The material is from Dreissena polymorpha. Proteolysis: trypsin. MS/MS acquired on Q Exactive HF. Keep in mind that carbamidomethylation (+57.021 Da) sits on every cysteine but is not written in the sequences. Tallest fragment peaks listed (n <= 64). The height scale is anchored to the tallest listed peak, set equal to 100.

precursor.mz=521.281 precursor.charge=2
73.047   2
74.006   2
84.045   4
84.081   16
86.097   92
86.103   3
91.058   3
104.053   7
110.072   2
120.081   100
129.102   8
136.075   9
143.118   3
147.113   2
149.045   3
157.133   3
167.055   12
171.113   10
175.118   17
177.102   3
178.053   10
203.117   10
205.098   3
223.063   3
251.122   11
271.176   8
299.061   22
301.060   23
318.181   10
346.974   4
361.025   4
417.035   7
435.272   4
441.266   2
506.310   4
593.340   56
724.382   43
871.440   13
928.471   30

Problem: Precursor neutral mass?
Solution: 1040.547 Da [(m/z − 1.00728) × 2].

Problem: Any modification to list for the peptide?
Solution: None.

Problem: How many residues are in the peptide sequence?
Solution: Residue count: 9.

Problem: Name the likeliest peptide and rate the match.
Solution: LGFMSAFIR (99%)

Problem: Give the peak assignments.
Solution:
175.118 y1
435.272 y3
506.310 y4
593.340 y5
724.382 y6
928.471 y8
171.113 b2
318.181 b3
271.176 y2-NH3
143.118 a2
177.102 int(GF-CO)
205.098 int(GF)
86.097 imm(L/I)
104.053 imm(M)
120.081 imm(F)

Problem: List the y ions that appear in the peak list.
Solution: y1, y3, y4, y5, y6 and y8.

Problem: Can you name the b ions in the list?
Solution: b2 and b3.